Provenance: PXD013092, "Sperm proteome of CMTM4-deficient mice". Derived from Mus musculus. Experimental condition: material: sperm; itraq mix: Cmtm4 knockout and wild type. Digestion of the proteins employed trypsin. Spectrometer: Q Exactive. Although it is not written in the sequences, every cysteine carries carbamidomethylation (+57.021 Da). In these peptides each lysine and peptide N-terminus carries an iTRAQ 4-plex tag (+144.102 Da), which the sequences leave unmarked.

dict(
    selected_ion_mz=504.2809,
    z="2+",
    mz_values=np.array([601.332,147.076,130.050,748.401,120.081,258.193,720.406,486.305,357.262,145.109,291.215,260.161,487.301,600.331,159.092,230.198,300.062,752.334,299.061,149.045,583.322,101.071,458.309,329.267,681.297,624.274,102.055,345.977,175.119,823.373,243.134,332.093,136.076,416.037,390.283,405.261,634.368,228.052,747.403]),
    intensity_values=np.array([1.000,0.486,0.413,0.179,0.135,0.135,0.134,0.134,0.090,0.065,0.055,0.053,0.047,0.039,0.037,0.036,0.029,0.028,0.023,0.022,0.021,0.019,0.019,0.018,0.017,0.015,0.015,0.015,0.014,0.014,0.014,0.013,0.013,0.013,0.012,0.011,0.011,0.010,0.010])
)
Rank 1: LVEDFLQ (confidence 99%)
Theoretical neutral mass: 1006.5457 Da; Precursor mass error: +1.5 ppm; Organism: Mus musculus; Stretches of unproven order: none
Ions assigned: Imm-Q at 101.071, Imm-E at 102.055, Imm-F at 120.081, y1-NH3 at 130.050, whole tag at 145.109, y1 at 147.076, a1 at 230.198, y2-NH3 at 243.134, b1 at 258.193, y2 at 260.161, a2 at 329.267, b2 at 357.262, a3 at 458.309, b3 at 486.305, b4-H2O at 583.322, b4 at 601.332, a5 at 720.406, b5 at 748.401